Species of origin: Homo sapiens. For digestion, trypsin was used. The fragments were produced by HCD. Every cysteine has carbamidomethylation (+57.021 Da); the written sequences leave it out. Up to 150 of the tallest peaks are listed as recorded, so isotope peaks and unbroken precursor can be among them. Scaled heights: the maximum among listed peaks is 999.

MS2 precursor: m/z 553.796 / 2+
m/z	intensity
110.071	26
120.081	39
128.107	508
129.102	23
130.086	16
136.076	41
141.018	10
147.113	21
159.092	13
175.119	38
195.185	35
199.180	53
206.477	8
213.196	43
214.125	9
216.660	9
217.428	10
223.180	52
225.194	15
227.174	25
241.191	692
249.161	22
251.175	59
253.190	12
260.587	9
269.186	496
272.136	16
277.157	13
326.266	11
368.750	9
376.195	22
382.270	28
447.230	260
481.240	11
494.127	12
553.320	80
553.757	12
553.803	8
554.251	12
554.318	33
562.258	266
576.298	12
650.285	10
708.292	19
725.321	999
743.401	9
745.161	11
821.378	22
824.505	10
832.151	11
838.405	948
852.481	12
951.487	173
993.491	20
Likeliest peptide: [Acetyl]-LLIYDASNR - 99%
Mods: acetylation on the N-terminus
Calculated monoisotopic mass: 1105.5768 Da
Intensity explained: 88%
Bonds covered: 7 of 8
Explained peaks:
128.107  a1
136.076  Imm-Y
175.119  y1
199.180  internal-LI-28
227.174  internal-LI
241.191  a2
249.161  internal-IY-28
251.175  b2-18
269.186  b2
272.136  y2-17
277.157  internal-IY
376.195  y3
382.270  b3
447.230  y4
562.258  y5
708.292  y6-17
725.321  y6
821.378  y7-17
838.405  y7
951.487  y8